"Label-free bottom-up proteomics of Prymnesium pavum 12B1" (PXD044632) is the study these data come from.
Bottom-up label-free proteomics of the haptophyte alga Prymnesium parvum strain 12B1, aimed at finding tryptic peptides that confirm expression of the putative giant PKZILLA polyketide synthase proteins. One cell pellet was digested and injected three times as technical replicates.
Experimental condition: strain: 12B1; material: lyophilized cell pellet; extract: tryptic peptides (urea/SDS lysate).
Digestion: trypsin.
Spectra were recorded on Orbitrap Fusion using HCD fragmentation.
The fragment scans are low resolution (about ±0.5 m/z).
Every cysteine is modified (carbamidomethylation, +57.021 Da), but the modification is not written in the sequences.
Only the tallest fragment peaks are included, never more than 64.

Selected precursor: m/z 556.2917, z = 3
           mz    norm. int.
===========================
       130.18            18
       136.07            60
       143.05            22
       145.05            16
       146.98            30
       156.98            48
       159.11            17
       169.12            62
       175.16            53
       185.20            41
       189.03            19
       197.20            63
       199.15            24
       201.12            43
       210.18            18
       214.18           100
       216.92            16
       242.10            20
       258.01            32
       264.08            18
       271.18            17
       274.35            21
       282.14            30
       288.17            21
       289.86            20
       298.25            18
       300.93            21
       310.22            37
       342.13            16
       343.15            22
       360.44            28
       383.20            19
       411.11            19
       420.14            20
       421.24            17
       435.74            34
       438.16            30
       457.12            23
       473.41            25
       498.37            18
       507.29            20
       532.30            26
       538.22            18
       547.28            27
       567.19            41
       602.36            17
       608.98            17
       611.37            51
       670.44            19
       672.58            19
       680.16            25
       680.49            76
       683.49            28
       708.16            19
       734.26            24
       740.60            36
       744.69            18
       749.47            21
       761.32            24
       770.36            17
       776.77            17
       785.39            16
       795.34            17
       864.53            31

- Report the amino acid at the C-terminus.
  Lysine [K].

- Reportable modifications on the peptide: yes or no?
  Modifications to report: none.

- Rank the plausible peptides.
    QIPVYSDAILEQYK [0.99]

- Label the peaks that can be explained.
  136.07 -> imm(Y), 146.98 -> y1, 214.18 -> a2, 242.10 -> b2, 310.22 -> y2, 420.14 -> y3-H2O or b4-H2O, 438.16 -> y3 or b4, 567.19 -> y4, 680.49 -> y5, 864.53 -> y7

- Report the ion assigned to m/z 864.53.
  Peak m/z 864.53 -> y7: the last 7 residues (AILEQYK), charge 1+.